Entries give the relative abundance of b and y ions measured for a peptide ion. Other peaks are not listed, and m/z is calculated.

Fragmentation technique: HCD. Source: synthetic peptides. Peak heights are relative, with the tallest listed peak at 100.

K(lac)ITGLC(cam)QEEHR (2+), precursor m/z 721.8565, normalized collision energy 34
175.119 ... 100 y1; 312.178 ... 88 y2; 314.207 ... 67 b2
415.255 ... 57 b3; 441.220 ... 39 y3; 472.277 ... 29 b4
514.733 ... 9 y8 2+; 570.263 ... 29 y4; 585.361 ... 6 b5
698.322 ... 48 y5; 1028.458 ... 45 y8

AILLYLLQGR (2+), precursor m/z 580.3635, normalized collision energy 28
175.119 ... 2 y1; 185.128 ... 44 b2; 232.140 ... 11 y2
298.213 ... 60 b3; 360.199 ... 18 y3; 375.219 ... 4 y6 2+
411.297 ... 14 b4; 431.761 ... 2 y7 2+; 473.283 ... 33 y4
488.303 ... 4 y8 2+; 574.360 ... 11 b5; 586.367 ... 40 y5
687.444 ... 7 b6; 749.430 ... 100 y6; 862.515 ... 48 y7
975.599 ... 35 y8

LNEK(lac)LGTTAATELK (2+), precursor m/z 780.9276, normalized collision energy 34
147.113 ... 84 y1; 228.134 ... 13 b2; 260.197 ... 100 y2
357.177 ... 19 b3; 389.239 ... 5 y3; 490.287 ... 8 y4
561.324 ... 7 y5; 632.361 ... 17 y6

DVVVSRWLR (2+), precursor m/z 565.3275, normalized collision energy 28
175.119 ... 32 y1; 215.103 ... 20 b2; 314.171 ... 17 b3
408.746 ... 3 y6 2+; 413.239 ... 2 b4; 458.280 ... 7 y7 2+
474.282 ... 4 y3; 507.814 ... 100 y8 2+; 656.373 ... 6 b6
717.415 ... 2 y5; 816.484 ... 2 y6; 842.452 ... 3 b7
955.536 ... 28 b8

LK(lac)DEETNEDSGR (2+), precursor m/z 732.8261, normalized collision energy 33
175.119 ... 28 y1; 232.140 ... 5 y2; 314.207 ... 23 b2
319.172 ... 20 y3; 429.234 ... 16 b3; 434.199 ... 7 y4
558.277 ... 6 b4; 677.285 ... 18 y6; 687.320 ... 4 b5
778.333 ... 24 y7; 907.375 ... 27 y8; 1036.418 ... 28 y9
1151.445 ... 100 y10; 1351.561 ... 5 y11

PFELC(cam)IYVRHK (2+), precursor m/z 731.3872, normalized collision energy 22
147.113 ... 54 y1; 245.128 ... 41 b2; 284.172 ... 35 y2
374.171 ... 44 b3; 440.273 ... 53 y3; 487.255 ... 38 b4
544.805 ... 27 y8 2+; 609.327 ... 54 y9 2+; 647.286 ... 42 b5
658.334 ... 100 b10 2+; 702.405 ... 72 y5; 760.370 ... 29 b6
815.489 ... 31 y6; 923.433 ... 24 b7; 975.519 ... 87 y7
1022.502 ... 23 b8; 1088.603 ... 57 y8; 1315.662 ... 27 b10